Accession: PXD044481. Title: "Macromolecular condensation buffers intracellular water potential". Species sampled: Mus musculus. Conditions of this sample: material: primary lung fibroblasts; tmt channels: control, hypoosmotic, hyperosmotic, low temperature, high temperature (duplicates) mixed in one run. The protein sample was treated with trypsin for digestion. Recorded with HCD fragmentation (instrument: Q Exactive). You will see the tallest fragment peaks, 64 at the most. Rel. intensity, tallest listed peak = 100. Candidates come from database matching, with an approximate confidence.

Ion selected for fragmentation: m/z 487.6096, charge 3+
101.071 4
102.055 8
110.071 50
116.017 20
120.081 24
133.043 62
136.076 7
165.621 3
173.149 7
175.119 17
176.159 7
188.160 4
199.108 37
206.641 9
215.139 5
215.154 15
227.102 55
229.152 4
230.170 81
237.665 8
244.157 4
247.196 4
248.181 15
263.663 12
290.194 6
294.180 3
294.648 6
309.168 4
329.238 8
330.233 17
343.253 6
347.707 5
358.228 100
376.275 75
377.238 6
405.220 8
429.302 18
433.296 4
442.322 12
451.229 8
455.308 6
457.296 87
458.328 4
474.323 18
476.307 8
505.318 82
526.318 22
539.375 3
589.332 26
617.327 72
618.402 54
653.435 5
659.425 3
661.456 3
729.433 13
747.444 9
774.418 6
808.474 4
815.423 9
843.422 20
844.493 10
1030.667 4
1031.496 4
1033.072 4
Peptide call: [TMT6plex]-QVC[Carbamidomethyl]PELEK[TMT6plex]
P(correct): 99%
Modifications: a TMT 6/10/11-plex tag on the N-terminus, carbamidomethylation on C3 and a TMT 6/10/11-plex tag on K8 | Error: -2.8 ppm | Intensity explained: 69% | Backbone bonds with an ion: 7 of 7 | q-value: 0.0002 | Protein's organism: Mus musculus | Observed mass: 1459.807 Da | Order not shown by the fragments: none
Ion assignments:
- 376.28: y1 +K[TMT6plex]
- 505.32: y2 +E
- 618.40: y3 +L
- 747.44: y4 +E
- 844.49: y5 +P
- 358.23: b1 +[TMT6plex]-Q
- 457.30: b2 +V
- 617.33: b3 +C[Carbamidomethyl]
- 843.42: b5 +PE
- 244.16: y2-H2O^2
- 729.43: y4-H2O
- 330.23: a1
- 429.30: a2
- 589.33: a3
- 815.42: a5
- 199.11: int. PE-CO
- 227.10: int. PE
- 101.07: immonium Q
- 102.06: immonium E
- 133.04: immonium C(cam)
- 230.17: intact tag